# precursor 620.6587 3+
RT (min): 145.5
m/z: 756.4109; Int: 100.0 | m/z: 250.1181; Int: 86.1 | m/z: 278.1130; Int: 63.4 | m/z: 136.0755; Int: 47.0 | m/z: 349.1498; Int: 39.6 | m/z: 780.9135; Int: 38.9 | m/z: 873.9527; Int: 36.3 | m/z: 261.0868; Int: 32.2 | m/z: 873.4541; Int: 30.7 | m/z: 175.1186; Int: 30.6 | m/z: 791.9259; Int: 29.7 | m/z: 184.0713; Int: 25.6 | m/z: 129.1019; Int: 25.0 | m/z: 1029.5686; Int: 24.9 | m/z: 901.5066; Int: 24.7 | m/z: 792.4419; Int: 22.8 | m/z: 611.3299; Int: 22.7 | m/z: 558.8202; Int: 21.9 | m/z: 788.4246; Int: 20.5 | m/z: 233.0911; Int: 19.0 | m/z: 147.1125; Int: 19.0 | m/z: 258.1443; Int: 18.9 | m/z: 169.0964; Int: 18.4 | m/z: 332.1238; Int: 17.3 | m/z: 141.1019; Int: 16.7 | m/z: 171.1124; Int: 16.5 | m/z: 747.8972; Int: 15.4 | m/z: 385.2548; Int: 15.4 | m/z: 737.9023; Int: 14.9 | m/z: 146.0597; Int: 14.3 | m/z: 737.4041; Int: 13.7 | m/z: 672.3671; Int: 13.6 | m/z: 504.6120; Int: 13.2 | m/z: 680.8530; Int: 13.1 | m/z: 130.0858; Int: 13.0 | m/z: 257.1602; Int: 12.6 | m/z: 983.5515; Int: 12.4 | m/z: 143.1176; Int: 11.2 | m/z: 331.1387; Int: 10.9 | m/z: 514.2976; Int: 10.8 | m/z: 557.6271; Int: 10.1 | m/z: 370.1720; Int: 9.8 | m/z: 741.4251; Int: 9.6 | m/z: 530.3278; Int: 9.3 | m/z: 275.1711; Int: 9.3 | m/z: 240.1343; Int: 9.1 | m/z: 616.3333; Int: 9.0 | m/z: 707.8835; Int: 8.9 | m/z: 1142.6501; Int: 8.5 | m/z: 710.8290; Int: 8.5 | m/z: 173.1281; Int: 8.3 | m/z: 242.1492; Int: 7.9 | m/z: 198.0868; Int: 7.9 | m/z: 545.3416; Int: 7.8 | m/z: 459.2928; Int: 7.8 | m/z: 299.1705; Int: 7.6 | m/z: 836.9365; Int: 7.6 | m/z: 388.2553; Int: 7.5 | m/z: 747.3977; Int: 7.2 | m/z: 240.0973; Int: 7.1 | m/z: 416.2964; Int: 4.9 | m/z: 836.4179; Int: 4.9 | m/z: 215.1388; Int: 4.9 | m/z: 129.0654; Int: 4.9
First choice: NYAPASNLQLNEEIKR
Confidence in the match: 0.99
Modifications: none; Elemental formula: C80H130N24O27; Monoisotopic mass: 1858.9537 Da; Error: +0.3 ppm; Intensity explained: 60%; Precursor neutral mass: 1858.954 Da
Assignments:
y13 2+	756.41
a2	250.12
b2	278.11
imm Y	136.08
b3	349.15
y15 2+ isotope	873.95
b2-NH3	261.09
y15 2+	873.45
y1	175.12
y14 2+	791.93
y8	1029.57
y7	901.51
y6	788.42
AP internal	169.10
b3-NH3	332.12
AP-CO internal	141.10
y13-NH3 2+	747.90
y11 2+	672.37
y13 3+	504.61
b3-H2O	331.14
PASN internal	370.17
APA internal	240.13
y12 2+	707.88
y9	1142.65
LQ internal	242.15
y4	545.34
y13-H2O 2+	747.40
y3	416.30
Likely co-fragmented peptide: QQLENIEPLR, 2+, precursor 620.34. Ions: y3 385.25, y4 514.30, y6 741.43, y8 983.55

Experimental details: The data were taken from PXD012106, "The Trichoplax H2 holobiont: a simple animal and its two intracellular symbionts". Source species: Trichoplax sp. H2. Sample details: material: whole animals. Cleavage enzyme: trypsin. Peptides were fragmented with HCD and the spectra were recorded on Q Exactive.